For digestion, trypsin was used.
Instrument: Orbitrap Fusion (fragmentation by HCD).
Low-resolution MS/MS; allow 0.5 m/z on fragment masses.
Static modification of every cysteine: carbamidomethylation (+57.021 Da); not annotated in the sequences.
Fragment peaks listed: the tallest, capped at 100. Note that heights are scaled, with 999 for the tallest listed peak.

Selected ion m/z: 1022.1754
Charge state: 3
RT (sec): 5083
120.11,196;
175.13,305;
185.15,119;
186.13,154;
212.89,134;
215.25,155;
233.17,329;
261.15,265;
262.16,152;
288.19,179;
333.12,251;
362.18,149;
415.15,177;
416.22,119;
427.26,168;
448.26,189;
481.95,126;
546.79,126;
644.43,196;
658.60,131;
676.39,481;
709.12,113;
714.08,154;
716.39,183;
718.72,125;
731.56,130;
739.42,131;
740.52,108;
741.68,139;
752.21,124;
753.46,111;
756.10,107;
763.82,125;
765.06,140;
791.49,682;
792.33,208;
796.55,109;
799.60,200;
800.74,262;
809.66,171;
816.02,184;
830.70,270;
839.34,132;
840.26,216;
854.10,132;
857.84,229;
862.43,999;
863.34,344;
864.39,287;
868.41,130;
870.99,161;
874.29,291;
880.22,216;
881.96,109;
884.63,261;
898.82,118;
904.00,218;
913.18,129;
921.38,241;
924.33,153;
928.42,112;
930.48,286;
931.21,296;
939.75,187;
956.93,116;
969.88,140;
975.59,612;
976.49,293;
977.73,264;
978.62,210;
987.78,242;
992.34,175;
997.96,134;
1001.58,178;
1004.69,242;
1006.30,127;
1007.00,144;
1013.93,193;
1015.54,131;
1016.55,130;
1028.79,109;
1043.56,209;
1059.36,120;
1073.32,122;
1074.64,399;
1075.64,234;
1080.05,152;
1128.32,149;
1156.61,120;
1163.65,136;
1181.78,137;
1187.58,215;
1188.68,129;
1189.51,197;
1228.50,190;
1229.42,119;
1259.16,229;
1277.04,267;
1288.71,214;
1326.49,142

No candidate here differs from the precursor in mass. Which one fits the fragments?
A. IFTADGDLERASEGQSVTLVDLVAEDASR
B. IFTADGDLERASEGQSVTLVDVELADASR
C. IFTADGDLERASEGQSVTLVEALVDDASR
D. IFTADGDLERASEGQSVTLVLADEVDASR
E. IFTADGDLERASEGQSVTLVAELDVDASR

Selected: D, IFTADGDLERASEGQSVTLVLADEVDASR. The matched b and y ions number 18 for A, 18 for B, 18 for C, 22 for D and 20 for E.

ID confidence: firm, 99%
Labelled peaks: 175.13 y1 | 333.12 y3 | 448.26 y4 | 676.39 y6 | 791.49 y7 | 862.43 y8 | 975.59 y9 | 1074.64 y10 | 1187.58 y11 | 1288.71 y12 | 1259.16 y24++ | 261.15 b2 | 362.18 b3 | 1189.51 b11 | 939.75 b18++ | 233.17 a2 | 830.70 y16++ or b16-H2O++ | 120.11 imm F | 792.33 y7 isotope | 863.34 y8 isotope | 976.49 y9 isotope | 1075.64 y10 isotope | 1188.68 y11 isotope